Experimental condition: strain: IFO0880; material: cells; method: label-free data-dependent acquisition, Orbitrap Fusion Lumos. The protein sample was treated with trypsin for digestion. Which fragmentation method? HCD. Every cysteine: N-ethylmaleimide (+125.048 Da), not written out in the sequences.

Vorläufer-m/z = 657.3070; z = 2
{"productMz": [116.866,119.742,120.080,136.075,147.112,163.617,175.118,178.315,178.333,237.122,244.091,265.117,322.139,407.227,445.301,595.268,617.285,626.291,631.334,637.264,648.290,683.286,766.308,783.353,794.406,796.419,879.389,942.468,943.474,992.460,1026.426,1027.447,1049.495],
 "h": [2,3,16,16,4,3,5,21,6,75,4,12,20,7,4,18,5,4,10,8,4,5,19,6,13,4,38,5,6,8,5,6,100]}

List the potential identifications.
  TYGLLEDCFK, probability 99%

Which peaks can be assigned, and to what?
- 147.112: y1
- 637.264: y4
- 766.308: y5
- 879.389: y6
- 1049.495: y8
- 265.117: b2
- 322.139: b3
- 237.122: a2
- 120.080: imm F
- 136.075: imm Y